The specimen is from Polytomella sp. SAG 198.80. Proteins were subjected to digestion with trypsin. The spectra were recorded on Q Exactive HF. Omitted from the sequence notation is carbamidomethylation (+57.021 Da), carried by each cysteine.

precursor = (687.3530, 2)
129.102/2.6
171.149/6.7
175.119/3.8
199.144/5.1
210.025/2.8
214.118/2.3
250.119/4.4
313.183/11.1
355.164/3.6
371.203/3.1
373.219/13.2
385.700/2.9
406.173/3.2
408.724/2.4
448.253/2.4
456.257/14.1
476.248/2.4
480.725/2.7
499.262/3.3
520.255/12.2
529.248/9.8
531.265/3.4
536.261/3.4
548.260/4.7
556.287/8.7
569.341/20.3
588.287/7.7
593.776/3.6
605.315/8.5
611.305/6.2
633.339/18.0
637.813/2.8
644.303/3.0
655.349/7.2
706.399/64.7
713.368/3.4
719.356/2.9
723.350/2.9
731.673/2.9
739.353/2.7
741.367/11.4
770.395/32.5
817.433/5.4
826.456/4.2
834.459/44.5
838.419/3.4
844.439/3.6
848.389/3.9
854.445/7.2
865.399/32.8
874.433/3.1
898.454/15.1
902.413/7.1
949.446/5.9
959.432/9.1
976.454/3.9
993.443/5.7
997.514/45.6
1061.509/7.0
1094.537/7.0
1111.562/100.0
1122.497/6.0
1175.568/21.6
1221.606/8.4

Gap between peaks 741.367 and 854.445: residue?
The spacing comes out at 113.078. That corresponds to leucine or isoleucine (L/I), residue mass 113.084.

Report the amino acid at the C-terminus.
Arginine, R.

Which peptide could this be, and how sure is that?
VVNYQHLM[Oxidation]PTR
Probability correct: 99%

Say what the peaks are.
171.149: a2+; 175.119: y1+; 199.144: b2+; 313.183: b3+; 373.219: y3+; 385.700: y6++; 406.173: int(NYQ); 448.253: a4+; 456.257: y4-CH4SO+; 476.248: b4+; 499.262: y8-CH4SO++; 520.255: y4+; 531.265: y8++; 556.287: y9-CH4SO++; 569.341: y5-CH4SO+; 588.287: y9++; 633.339: y5+; 637.813: y10++; 655.349: prec-CH4SO++; 706.399: y6-CH4SO+; 713.368: a6+; 723.350: b6-H2O+; 741.367: b6+; 770.395: y6+; 826.456: a7+; 834.459: y7-CH4SO+; 854.445: b7+; 898.454: y7+; 997.514: y8-CH4SO+; 1061.509: y8+; 1111.562: y9-CH4SO+; 1175.568: y9+

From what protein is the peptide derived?
60S ribosomal protein L27 (PPAR00522_LOCUS6452, A0A7S0YD97, Polytomella parva), residues 73 to 83.

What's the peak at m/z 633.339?
m/z 633.339 represents y5+, namely the last 5 residues (LMPTR), charge 1+.

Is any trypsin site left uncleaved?
No missed cleavages.